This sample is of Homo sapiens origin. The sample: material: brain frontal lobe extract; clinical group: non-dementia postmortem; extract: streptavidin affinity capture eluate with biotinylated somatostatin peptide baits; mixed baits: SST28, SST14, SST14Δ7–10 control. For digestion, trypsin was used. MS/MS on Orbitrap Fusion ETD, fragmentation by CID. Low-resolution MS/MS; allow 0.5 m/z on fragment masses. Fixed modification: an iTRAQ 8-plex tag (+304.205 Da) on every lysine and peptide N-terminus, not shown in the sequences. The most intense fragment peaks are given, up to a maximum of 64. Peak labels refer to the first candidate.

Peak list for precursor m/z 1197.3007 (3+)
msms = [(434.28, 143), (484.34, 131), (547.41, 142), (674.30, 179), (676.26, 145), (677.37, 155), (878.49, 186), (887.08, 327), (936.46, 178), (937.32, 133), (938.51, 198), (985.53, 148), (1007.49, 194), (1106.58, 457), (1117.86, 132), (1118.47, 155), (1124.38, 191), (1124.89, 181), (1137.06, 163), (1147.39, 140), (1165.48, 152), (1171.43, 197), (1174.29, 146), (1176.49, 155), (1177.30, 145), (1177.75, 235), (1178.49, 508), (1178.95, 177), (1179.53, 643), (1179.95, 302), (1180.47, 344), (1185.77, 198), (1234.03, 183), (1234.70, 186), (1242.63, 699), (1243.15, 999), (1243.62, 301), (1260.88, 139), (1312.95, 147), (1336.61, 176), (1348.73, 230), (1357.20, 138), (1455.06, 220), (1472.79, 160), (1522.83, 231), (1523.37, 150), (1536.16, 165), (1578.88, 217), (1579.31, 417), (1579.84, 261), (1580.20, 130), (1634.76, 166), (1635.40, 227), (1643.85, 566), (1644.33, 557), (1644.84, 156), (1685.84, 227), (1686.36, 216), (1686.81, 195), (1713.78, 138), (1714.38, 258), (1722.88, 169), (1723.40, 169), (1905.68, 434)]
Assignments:
- 674.30: y5
- 1685.84: y11
- 887.08: y12 2+
- 1007.49: y14 2+
- 1185.77: y17 2+
- 1243.15: y18 2+
- 1357.20: y20 2+
- 1579.31: y24 2+
- 434.28: b1
- 547.41: b2
- 878.49: b5
- 1106.58: b7
- 985.53: y8-H2O
ID: ELTTEIDNNIEQISSYKSEITELRR [90%]
Elemental formula: C140[13C]14H257N41[15N]2O54; Monoisotopic mass: 3588.9096 Da; Precursor error: -8.2 ppm; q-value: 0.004; From protein: Keratin, type I cytoskeletal 10 (KRT10, P13645); Protein positions: 346-370; Taxon: Homo sapiens; Observed mass: 3588.880 Da